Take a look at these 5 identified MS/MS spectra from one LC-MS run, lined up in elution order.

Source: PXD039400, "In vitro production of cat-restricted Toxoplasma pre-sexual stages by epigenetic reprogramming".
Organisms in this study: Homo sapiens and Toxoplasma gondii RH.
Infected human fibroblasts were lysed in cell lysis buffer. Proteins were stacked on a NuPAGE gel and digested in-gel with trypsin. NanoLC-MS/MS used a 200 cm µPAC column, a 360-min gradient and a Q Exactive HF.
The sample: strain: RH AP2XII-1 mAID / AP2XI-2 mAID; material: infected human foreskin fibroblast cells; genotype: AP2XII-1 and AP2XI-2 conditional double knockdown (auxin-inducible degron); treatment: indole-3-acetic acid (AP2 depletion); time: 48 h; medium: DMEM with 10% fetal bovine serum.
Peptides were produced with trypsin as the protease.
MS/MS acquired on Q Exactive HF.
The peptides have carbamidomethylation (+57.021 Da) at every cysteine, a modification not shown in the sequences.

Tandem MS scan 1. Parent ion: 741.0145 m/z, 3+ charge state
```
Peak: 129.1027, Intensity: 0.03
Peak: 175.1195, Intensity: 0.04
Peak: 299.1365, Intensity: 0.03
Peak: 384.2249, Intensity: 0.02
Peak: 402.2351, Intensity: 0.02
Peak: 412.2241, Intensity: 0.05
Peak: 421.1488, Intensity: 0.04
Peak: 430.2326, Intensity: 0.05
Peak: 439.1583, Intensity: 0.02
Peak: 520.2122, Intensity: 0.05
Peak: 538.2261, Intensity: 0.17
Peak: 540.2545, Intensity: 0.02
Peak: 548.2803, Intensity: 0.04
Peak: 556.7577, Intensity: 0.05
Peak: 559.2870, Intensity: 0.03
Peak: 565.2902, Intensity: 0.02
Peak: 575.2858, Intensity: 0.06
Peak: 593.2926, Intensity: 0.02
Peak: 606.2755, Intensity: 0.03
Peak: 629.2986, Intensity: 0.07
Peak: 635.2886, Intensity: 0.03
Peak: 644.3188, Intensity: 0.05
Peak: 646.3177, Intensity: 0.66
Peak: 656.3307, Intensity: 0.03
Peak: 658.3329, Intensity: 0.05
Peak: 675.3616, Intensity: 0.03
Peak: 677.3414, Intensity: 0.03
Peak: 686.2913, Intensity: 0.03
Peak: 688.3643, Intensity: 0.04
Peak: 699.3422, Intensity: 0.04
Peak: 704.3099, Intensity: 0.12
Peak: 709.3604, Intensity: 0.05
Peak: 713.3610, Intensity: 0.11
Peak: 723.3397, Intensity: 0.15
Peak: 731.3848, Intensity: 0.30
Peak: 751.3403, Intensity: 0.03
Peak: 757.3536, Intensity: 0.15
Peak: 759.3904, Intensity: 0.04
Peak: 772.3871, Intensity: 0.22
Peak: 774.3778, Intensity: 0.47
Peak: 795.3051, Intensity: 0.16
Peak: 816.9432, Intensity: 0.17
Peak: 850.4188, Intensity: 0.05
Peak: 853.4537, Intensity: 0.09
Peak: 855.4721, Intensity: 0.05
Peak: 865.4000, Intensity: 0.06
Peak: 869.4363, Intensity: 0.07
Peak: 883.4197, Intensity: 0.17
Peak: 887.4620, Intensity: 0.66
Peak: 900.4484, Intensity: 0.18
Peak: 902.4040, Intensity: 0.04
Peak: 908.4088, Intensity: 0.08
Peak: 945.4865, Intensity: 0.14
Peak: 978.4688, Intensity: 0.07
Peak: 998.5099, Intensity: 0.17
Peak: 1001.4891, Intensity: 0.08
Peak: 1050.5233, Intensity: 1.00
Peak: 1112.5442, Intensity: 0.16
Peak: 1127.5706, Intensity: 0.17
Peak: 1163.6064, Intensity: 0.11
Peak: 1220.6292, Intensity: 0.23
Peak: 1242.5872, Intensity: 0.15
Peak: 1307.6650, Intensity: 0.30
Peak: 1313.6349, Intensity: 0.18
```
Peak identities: 658.3329 y6, 772.3871 y7, 900.4484 y8, 1127.5706 y11, 1242.5872 y12, 1313.6349 y13, 439.1583 b4, 538.2261 b5, 635.2886 b6, 795.3051 b7, 908.4088 b8, 129.1027 y1-H2O, 883.4197 y8-NH3, 421.1488 b4-H2O, 520.2122 b5-H2O
Proposed peptide: EHGDVPCIADGGIQNSGHVMK (99%)
Monoisotopic mass: 2220.0052 Da | Bonds covered: 10 of 20
Probable co-eluting peptide: TASGLYLQPTGSER (2+), giving 175.1195 y1, 430.2326 b5, 593.2926 b6, 646.3177 y6, 774.3778 y7, 887.4620 y8, 1050.5233 y9, 1163.6064 y10, 1220.6292 y11, 1307.6650 y12

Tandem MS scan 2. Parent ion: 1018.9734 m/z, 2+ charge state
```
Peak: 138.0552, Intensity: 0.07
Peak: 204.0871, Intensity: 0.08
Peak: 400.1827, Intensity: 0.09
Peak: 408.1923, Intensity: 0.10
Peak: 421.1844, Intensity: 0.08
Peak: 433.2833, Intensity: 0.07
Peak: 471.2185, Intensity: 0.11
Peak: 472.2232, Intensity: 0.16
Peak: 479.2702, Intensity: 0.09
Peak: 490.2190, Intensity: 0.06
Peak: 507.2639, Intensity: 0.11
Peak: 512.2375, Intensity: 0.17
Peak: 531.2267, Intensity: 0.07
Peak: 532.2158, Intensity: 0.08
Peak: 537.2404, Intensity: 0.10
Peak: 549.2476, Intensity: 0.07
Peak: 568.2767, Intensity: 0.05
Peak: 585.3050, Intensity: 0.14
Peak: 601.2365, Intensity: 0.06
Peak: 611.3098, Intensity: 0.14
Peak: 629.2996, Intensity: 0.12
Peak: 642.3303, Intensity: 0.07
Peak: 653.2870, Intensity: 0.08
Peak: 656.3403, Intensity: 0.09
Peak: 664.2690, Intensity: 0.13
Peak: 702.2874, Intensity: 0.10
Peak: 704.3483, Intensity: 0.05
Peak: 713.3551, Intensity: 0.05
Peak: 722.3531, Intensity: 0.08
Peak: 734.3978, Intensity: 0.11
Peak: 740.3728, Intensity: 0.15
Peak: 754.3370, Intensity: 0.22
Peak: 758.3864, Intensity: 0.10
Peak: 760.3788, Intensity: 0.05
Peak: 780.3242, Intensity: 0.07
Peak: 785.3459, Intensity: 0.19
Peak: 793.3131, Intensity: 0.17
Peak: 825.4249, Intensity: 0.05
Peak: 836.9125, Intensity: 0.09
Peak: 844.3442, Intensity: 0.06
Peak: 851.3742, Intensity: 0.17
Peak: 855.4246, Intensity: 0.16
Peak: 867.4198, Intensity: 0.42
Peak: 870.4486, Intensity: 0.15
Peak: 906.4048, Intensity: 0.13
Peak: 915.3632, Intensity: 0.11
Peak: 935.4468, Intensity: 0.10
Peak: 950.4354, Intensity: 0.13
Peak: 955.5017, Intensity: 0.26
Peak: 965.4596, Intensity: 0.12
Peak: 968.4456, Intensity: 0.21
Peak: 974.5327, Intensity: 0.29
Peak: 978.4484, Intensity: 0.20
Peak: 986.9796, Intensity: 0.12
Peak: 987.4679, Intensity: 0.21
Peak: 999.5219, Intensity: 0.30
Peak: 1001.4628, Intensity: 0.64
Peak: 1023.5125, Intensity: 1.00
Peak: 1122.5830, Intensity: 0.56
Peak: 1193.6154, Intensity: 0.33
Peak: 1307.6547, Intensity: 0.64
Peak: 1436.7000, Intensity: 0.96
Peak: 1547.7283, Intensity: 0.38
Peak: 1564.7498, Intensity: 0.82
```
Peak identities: 490.2190 y4, 653.2870 y5, 754.3370 y6, 867.4198 y7, 1023.5125 y9, 1122.5830 y10, 1193.6154 y11, 1307.6547 y12, 1436.7000 y13, 1564.7498 y14, 968.4456 y17²⁺, 601.2365 b5, 915.3632 b8, 1547.7283 b14, 537.2404 b5-CH4SO, 780.3242 b7-CH4SO, 950.4354 b9-CH4SO
Proposed peptide: TSM[Oxidation]HQENAVGVLTYGEER (99%)
Monoisotopic mass: 2035.9269 Da | Bonds covered: 11 of 17

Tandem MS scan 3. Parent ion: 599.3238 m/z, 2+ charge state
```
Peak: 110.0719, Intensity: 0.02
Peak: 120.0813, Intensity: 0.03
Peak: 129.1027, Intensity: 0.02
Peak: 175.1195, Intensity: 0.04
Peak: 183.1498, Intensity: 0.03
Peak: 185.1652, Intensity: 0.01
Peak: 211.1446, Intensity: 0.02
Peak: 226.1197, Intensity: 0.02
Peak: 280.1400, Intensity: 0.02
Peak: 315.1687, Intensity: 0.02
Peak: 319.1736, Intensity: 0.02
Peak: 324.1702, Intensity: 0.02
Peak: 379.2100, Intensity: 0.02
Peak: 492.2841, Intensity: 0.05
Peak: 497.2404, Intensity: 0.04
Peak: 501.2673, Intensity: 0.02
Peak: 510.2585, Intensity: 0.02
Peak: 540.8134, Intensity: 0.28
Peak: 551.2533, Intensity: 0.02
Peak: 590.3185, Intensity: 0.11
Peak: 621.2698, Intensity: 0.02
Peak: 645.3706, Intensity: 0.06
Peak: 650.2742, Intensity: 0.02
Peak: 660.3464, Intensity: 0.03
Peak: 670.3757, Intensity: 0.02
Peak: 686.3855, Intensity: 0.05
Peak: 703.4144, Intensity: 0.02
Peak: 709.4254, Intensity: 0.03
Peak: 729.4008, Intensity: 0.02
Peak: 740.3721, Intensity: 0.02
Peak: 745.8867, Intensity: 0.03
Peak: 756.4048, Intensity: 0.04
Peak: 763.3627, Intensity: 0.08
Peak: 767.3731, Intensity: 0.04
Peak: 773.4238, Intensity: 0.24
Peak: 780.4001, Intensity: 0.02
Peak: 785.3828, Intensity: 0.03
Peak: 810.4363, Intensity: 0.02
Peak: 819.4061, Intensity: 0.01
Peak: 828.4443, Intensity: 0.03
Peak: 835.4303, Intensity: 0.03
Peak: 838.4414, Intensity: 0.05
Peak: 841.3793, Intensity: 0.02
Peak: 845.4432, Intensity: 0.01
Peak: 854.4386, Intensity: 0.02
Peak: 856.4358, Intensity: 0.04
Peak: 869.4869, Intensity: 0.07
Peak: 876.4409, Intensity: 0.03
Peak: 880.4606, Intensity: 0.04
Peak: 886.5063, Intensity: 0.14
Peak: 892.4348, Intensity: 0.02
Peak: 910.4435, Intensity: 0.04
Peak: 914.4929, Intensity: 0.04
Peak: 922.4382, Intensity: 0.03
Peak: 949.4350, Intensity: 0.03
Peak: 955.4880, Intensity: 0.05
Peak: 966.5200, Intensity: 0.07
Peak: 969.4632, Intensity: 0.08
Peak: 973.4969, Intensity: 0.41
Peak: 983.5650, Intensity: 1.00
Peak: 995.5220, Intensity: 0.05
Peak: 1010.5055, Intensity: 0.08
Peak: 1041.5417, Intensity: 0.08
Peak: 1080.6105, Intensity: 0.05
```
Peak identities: 175.1195 y1, 756.4048 y6, 869.4869 y7, 1041.5417 y9, 660.3464 b6, 910.4435 b8, 892.4348 b8-H2O, 590.3185 precursor-H2O²⁺, 120.0813 imm F
Proposed peptide: RGDLFAYSIR (90%)
Monoisotopic mass: 1196.6302 Da | Bonds covered: 6 of 9

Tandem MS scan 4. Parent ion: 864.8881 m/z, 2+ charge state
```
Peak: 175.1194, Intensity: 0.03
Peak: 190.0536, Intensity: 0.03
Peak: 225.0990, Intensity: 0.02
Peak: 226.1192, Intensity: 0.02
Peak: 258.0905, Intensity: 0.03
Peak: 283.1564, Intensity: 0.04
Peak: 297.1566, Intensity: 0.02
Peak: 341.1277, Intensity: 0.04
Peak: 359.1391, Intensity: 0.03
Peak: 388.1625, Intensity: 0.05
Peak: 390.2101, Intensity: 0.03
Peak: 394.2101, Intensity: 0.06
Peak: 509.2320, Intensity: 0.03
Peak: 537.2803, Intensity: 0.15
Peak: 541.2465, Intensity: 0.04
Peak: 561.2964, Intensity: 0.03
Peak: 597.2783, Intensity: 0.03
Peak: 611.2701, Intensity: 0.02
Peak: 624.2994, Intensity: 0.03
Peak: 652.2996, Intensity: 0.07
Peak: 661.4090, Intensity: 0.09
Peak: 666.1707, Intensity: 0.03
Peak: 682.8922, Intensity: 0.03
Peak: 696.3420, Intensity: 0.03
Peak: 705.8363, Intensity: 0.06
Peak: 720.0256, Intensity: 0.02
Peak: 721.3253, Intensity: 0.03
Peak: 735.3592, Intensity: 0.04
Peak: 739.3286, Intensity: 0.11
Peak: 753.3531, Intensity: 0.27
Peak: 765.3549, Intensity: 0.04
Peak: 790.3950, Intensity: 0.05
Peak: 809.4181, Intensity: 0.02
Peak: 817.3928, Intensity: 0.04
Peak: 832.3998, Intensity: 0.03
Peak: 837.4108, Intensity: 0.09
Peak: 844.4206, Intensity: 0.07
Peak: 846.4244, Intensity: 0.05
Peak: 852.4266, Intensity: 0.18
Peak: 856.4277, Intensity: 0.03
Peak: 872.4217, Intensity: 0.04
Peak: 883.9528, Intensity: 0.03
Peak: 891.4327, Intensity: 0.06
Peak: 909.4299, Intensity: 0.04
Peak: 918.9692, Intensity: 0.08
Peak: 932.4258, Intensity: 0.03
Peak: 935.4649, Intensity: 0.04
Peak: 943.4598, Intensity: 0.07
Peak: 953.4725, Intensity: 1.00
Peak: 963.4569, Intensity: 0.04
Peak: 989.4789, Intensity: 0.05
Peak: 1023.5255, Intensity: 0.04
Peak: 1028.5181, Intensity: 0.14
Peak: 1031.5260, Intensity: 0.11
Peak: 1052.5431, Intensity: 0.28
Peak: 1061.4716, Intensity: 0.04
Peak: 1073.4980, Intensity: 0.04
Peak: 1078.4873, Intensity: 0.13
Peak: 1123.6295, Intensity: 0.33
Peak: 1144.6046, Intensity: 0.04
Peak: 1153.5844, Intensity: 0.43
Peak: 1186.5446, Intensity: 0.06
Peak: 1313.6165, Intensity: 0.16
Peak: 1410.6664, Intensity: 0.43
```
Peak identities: 175.1194 y1, 390.2101 y4, 537.2803 y5, 652.2996 y6, 753.3531 y7, 852.4266 y8, 953.4725 y9, 1052.5431 y10, 1153.5844 y11, 1313.6165 y12, 1410.6664 y13, 705.8363 y13²⁺, 190.0536 b1, 935.4649 y9-H2O, 258.0905 PC internal, 341.1277 PCT-H2O internal, 359.1391 PCT internal
Proposed peptide: [Acetyl]-M[Oxidation]EPCTVTVTDFTGGR (99%)
Monoisotopic mass: 1727.7495 Da | Bonds covered: 12 of 14

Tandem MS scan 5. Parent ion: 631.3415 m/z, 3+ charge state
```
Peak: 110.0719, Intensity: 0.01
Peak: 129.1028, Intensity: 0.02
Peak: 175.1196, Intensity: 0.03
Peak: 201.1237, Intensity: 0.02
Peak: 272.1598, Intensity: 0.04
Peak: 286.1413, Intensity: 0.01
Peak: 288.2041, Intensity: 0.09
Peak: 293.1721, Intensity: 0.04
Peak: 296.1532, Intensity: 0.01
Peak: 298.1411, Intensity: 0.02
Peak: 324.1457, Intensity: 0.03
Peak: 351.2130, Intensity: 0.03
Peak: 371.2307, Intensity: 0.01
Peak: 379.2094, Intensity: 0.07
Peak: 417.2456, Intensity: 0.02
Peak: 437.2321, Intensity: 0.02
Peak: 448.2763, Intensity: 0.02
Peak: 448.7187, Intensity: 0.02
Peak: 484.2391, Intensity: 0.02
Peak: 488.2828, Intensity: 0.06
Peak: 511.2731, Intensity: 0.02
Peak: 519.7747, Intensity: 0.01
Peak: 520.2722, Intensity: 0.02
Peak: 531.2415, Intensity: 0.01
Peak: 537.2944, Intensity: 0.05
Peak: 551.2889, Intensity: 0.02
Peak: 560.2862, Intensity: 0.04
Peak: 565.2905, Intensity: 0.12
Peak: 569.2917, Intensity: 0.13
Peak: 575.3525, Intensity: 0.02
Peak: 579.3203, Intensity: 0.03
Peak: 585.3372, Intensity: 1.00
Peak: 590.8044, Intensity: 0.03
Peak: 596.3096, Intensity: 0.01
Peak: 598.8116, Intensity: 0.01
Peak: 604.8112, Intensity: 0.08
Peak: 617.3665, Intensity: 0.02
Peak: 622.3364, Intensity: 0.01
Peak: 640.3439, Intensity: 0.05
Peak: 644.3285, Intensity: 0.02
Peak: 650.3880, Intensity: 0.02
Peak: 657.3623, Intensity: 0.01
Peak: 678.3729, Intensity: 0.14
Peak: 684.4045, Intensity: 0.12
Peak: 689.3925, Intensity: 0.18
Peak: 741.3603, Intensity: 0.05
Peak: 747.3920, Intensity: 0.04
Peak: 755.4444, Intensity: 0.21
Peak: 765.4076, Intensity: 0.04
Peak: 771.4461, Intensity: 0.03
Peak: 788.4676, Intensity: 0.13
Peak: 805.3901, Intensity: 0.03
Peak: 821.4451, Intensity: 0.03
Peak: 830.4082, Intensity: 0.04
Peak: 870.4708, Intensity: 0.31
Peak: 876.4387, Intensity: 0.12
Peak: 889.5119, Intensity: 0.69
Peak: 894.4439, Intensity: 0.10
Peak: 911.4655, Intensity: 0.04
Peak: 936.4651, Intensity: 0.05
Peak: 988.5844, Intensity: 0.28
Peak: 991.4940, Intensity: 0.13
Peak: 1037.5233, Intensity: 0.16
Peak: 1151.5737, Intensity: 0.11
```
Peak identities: 175.1196 y1, 288.2041 y2, 417.2456 y3, 488.2828 y4, 585.3372 y5, 293.1721 y5²⁺, 684.4045 y6, 755.4444 y7, 870.4708 y8, 379.2094 b4, 565.2905 b5, 678.3729 b6, 765.4076 b7, 894.4439 b8, 569.2917 b10²⁺, 604.8112 b11²⁺, 747.3920 b7-H2O, 876.4387 b8-H2O, 560.2862 b10-H2O²⁺, 351.2130 a4, 537.2944 a5, 201.1237 LS internal, 286.1413 DAV internal, 296.1532 HW-CO internal, 298.1411 PAE internal, 324.1457 HW internal, 437.2321 IHW internal, 110.0719 imm H
Proposed peptide: GAIHWLSEKDAVPAEIR (99%)
Monoisotopic mass: 1890.9952 Da | Bonds covered: 13 of 16
Probable co-eluting peptide: SALVTVNTVLSR (2+), giving 272.1598 b3, 371.2307 b4, 575.3525 y5, 689.3925 y6, 788.4676 y7, 889.5119 y8, 988.5844 y9